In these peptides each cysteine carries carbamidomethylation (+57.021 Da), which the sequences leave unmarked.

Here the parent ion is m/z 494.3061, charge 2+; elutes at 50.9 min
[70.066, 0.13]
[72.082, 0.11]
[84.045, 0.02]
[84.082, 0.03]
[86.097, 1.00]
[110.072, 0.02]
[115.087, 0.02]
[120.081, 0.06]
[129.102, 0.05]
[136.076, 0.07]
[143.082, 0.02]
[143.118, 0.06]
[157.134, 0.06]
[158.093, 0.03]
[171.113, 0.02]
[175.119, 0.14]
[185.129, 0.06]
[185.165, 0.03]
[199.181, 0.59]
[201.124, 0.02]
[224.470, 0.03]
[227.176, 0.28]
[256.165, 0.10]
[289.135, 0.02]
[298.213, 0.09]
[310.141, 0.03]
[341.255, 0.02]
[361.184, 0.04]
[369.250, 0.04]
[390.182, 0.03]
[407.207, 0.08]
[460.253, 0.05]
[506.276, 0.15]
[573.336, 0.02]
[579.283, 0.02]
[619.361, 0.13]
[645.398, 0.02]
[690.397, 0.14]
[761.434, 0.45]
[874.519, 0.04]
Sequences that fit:
* LLAALVTMR - 0.99
Formula: C44H82N12O11S; Theoretical neutral mass: 986.5947 Da; Precursor error: +3.0 ppm; Share of listed intensity explained: 84%; Protein match: histidine kinase (OGH68_27195, A0ABY6IFS0); Protein positions: 35-43; Species: Streptomyces peucetius; Neutral mass: 986.598 Da
Annotated peaks: 72.082 is imm(V), 86.097 is imm(L/I), 115.087 is internal-AA-CO, 143.082 is internal-AA, 157.134 is internal-LA-CO, 158.093 is y1-NH3, 175.119 is y1, 185.129 is internal-LA, 199.181 is a2, 201.124 is internal-VT, 227.176 is b2, 256.165 is internal-LAA, 289.135 is y2-NH3, 298.213 is b3, 341.255 is a4, 369.250 is b4, 390.182 is y3-NH3, 407.207 is y3, 506.276 is y4, 619.361 is y5, 690.397 is y6, 761.434 is y7, 874.519 is y8

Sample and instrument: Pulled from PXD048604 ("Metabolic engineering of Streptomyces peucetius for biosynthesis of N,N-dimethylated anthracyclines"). The biological material was derived from Streptomyces peucetius subsp. caesius. The protein sample was treated with trypsin for digestion. Fragment spectra were generated by HCD and measured on Q Exactive HF.